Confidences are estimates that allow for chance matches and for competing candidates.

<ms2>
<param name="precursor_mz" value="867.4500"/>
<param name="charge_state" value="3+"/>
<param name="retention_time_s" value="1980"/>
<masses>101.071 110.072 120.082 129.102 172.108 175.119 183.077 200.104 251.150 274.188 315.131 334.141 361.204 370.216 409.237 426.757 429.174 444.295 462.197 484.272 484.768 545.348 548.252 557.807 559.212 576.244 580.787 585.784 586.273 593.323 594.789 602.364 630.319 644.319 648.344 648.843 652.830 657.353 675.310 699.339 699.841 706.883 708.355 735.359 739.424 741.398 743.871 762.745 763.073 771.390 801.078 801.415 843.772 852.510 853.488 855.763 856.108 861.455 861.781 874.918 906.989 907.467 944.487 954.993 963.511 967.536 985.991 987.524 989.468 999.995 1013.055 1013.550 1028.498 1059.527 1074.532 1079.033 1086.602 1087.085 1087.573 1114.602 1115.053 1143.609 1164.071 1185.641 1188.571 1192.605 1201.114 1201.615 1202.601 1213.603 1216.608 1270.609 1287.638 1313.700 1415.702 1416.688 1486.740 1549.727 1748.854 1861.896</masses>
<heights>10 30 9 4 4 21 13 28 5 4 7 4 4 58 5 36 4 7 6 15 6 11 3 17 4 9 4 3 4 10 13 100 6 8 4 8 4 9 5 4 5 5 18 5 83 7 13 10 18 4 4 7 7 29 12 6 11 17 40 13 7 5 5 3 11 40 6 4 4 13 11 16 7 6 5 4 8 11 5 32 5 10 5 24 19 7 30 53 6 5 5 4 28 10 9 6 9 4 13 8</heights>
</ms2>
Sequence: AQDNFVLRDEVQAFDLHGTAVVR 99%
Mass error: +5.3 ppm; Intensity explained: 87%; Bonds covered: 20 of 22; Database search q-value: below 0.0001; Protein match: Glycosyl transferase, group 2 family protein (DVU_2059, Q72AD8); Measured neutral mass: 2599.328 Da; Residues the ladder does not order: L7-R8, A20-V21
Peak labels: 175.119 is y1 +R, 274.188 is y2 +V, 444.295 is y4 +AV, 545.348 is y5 +T, 602.364 is y6 +G, 739.424 is y7 +H, 370.216 is y7^2+, 852.510 is y8 +L, 426.757 is y8^2+, 967.536 is y9 +D, 484.272 is y9^2+, 1114.602 is y10 +F, 557.807 is y10^2+, 1185.641 is y11 +A, 593.323 is y11^2+, 1313.700 is y12 +Q, 657.353 is y12^2+, 706.883 is y13^2+ +V, 963.511 is y17^2+, 1013.055 is y18^2+ +V, 1143.609 is y20^2+ +NF, 762.745 is y20^3+, 1201.114 is y21^2+ +D, 801.078 is y21^3+, 843.772 is y22^3+ +Q, 200.104 is b2 +AQ, 315.131 is b3 +D, 429.174 is b4 +N, 576.244 is b5 +F, 675.310 is b6 +V, 944.487 is b8 +LR, 1059.527 is b9 +D, 1188.571 is b10 +E, 594.789 is b10^2+, 1287.638 is b11 +V, 644.319 is b11^2+, 1415.702 is b12 +Q, 708.355 is b12^2+, 1486.740 is b13 +A, 743.871 is b13^2+, 874.918 is b15^2+ +FD, 1861.896 is b16 +L, 999.995 is b17^2+ +H, 1028.498 is b18^2+ +G, 1079.033 is b19^2+ +T, 1164.071 is b21^2+ +AV, 1213.603 is b22^2+ +V, 361.204 is y7-18^2+, 648.344 is y12-18^2+, 648.843 is y12-17^2+, 954.993 is y17-17^2+, 1192.605 is y21-17^2+, 183.077 is b2-17, 559.212 is b5-17, 585.784 is b10-18^2+, 586.273 is b10-17^2+, 1270.609 is b11-17, 699.339 is b12-18^2+, 699.841 is b12-17^2+, 735.359 is b13-17^2+, 172.108 is a2, 548.252 is a5, 861.455 is precursor-18^3+, 861.781 is precursor-17^3+, 251.150 is LH internal, 334.141 is AFD internal, 462.197 is QAFD internal, 101.071 is Imm-Q, 110.072 is Imm-H, 120.082 is Imm-F, 763.073 is y20^3+ isotope, 801.415 is y21^3+ isotope, 1013.550 is y18^2+ isotope, 1201.615 is y21^2+ isotope

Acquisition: Species listed for the study: Nitratidesulfovibrio vulgaris str. Hildenborough and Methanococcus maripaludis S2. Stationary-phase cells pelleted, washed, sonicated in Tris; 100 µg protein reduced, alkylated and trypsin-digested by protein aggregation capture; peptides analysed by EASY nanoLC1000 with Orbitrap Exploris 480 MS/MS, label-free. Sample conditions: material: whole cells; medium: CCMA medium, anaerobic, 37 °C; time: stationary phase. Protease used: trypsin. Fragmentation: HCD; instrument: Orbitrap Exploris 480.